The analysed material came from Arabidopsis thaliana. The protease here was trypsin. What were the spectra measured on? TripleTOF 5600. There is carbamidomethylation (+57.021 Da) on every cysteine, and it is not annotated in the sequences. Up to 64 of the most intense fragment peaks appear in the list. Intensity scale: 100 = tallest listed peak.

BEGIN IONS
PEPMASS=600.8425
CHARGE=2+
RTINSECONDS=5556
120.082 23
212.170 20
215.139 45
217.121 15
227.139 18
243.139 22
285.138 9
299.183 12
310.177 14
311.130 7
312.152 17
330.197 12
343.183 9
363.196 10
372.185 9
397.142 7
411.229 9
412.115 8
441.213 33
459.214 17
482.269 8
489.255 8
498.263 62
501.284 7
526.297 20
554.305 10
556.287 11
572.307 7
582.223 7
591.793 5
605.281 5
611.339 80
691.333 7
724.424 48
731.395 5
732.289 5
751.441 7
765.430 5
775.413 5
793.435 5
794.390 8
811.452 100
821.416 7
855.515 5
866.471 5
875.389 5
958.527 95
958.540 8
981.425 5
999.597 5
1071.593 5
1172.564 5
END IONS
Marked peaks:
mz,ion
310.177,y2 +YK
411.229,y3 +T
498.263,y4 +S
611.339,y5 +L
724.424,y6 +L
811.452,y7 +S
958.527,y8 +F
1071.593,y9 +L
793.435,y7-H2O
372.185,b3-H2O
572.307,b5-H2O
215.139,a2
120.082,imm. F
Peptide candidates:
  ELFSLLSTYK [99%]
Modified residues: none | Formula: C57H89N11O17 | Bonds covered: 8 of 9 | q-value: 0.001 | Neutral mass: 1199.670 Da | Order taken from the database: Y9-K10